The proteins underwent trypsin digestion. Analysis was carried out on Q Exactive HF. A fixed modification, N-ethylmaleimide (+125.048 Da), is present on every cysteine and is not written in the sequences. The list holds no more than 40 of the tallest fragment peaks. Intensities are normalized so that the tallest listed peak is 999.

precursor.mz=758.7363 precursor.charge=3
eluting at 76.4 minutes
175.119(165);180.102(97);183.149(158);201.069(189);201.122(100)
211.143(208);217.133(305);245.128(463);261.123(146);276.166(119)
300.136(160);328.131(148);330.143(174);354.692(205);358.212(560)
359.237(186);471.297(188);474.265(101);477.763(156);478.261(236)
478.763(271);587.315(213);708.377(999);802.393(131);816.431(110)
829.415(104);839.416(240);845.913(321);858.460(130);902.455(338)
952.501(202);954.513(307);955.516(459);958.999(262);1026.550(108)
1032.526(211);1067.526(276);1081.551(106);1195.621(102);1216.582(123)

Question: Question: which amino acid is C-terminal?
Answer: R, arginine.

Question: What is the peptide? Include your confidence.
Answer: IPFLLSGTSYKDLMPHDLAR - high

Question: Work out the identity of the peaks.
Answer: 175.119: y1, 359.237: y3, 474.265: y4, 708.377: y6, 354.692: y6++, 839.416: y7, 952.501: y8, 1067.526: y9, 1195.621: y10, 802.393: y14++, 845.913: y15++, 902.455: y16++, 958.999: y17++, 1032.526: y18++, 211.143: b2, 358.212: b3, 471.297: b4, 183.149: a2, 201.122: internal LS, 217.133: internal PF-CO, 245.128: internal PF

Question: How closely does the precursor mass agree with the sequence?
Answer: By calculation the m/z is 758.7366, which means an error of -0.3 ppm.